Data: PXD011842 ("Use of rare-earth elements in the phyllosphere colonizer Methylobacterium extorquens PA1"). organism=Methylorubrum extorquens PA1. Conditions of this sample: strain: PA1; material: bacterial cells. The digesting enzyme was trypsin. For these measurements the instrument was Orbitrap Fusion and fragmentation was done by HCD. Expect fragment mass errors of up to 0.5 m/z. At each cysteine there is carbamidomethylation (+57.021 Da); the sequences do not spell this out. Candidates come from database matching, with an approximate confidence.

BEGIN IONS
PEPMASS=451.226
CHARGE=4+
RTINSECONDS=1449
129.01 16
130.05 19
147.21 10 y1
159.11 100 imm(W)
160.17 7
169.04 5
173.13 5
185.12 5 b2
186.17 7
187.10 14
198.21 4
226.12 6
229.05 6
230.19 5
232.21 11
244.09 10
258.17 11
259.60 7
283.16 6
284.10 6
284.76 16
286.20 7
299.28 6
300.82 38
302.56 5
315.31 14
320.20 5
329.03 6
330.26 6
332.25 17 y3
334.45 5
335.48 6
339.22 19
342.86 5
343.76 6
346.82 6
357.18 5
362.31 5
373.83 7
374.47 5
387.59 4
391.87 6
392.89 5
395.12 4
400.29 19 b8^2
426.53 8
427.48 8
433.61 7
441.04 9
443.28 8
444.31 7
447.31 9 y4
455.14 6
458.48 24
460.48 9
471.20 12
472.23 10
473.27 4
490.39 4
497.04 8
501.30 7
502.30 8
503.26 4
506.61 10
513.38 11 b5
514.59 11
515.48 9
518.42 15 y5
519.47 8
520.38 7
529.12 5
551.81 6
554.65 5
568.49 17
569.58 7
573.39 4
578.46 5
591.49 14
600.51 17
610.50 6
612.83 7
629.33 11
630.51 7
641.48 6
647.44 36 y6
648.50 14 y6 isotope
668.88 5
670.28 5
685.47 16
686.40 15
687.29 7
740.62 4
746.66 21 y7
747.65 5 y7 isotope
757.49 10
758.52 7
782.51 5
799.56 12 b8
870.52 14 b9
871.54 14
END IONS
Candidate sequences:
#1 IARGDNGDAWVEADGKK	0.99
Modified residues: none | Formula: C76H120N24O27 | Intensity explained: 28% | Bond coverage: 10 of 16 | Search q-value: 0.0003 | Source protein: Chaperone protein DnaK (dnaK, A9W6R7) | Residues: 93-109 | Protein's organism: Methylorubrum extorquens | Observed mass: 1800.875 Da